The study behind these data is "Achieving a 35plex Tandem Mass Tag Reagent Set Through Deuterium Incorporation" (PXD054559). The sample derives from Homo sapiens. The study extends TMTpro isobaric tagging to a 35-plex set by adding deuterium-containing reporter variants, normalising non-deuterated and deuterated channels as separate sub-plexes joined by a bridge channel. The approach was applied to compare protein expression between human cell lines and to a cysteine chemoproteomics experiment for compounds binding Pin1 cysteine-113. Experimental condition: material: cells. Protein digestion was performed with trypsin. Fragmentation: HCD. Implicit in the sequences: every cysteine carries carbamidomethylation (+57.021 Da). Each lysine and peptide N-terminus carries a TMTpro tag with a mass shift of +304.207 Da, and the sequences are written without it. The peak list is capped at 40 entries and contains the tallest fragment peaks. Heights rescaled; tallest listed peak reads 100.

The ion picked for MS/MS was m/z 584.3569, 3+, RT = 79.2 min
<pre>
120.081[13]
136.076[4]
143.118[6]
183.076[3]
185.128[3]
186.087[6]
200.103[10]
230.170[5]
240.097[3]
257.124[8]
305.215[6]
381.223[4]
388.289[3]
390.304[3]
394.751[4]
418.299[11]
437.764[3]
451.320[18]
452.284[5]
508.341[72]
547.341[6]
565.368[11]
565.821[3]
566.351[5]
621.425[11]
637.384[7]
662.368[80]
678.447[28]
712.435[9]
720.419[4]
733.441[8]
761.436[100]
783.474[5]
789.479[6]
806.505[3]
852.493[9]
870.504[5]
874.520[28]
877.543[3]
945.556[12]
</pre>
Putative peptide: IEDVIAQGIGK - almost certain, 99%
PTMs: only the fixed ones
Chemical formula: C66[13C]14H137N15[15N]4O23
Theoretical neutral mass: 1750.0486 Da
Precursor mass error: +0.2 ppm
Intensity explained: 79%
Bonds covered: 10 of 10
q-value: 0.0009
Taxon: Homo sapiens
Measured neutral mass: 1750.049 Da
Termini: one end was not made by the enzyme
What each peak is:
<pre>
120.081[13] = unassigned
136.076[4] = unassigned
143.118[6] = unassigned
183.076[3] = unassigned
185.128[3] = IA internal
186.087[6] = QG internal
200.103[10] = AQ internal
230.170[5] = unassigned
240.097[3] = unassigned
257.124[8] = AQG internal
305.215[6] = intact tag
381.223[4] = unassigned
388.289[3] = unassigned
390.304[3] = a1
394.751[4] = unassigned
418.299[11] = b1
437.764[3] = unassigned
451.320[18] = y1
452.284[5] = unassigned
508.341[72] = y2
547.341[6] = b2
565.368[11] = unassigned
565.821[3] = unassigned
566.351[5] = unassigned
621.425[11] = y3
637.384[7] = unassigned
662.368[80] = b3
678.447[28] = y4
712.435[9] = unassigned
720.419[4] = unassigned
733.441[8] = a4
761.436[100] = b4
783.474[5] = unassigned
789.479[6] = y5-NH3
806.505[3] = y5
852.493[9] = unassigned
870.504[5] = unassigned
874.520[28] = b5
877.543[3] = y6
945.556[12] = b6
</pre>